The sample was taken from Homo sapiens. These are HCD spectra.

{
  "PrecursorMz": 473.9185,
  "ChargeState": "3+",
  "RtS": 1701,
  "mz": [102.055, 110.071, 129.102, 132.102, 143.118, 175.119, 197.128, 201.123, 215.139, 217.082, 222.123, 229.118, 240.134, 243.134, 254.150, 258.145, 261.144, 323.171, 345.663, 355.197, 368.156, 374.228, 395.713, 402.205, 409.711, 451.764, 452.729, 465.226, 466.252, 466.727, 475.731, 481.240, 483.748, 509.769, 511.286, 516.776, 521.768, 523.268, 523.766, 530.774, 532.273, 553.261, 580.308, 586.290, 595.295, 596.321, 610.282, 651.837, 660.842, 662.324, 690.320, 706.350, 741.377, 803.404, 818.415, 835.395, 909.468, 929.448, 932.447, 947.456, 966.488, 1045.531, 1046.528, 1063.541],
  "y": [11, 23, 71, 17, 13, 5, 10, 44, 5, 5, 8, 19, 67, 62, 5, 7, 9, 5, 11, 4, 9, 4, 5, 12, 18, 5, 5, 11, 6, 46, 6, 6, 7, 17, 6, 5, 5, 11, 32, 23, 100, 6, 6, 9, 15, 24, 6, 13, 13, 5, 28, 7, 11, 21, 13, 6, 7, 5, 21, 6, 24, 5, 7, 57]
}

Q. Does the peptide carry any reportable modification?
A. Modifications to report: none.

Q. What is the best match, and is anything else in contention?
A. VEKPPQTEHIEL
ID confidence: 0.99
Next best: -

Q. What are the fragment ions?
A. 132.102 is y1, 261.144 is y2, 374.228 is y3, 511.286 is y4, 741.377 is y6, 966.488 is y8, 483.748 is y8(2+), 1063.541 is y9, 532.273 is y9(2+), 596.321 is y10(2+), 660.842 is y11(2+), 229.118 is b2, 909.468 is b8, 1046.528 is b9, 523.766 is b9(2+), 580.308 is b10(2+), 243.134 is y2-H2O, 1045.531 is y9-H2O, 523.268 is y9-H2O(2+), 651.837 is y11-H2O(2+), 201.123 is a2, 240.134 is internal-EK-H2O, 258.145 is internal-EK, 323.171 is internal-PPQ, 355.197 is internal-EKP, 368.156 is internal-TEH, 481.240 is internal-TEHI, 553.261 is internal-PPQTE, 690.320 is internal-PPQTEH, 706.350 is internal-PQTEHI, 102.055 is E immonium, 110.071 is H immonium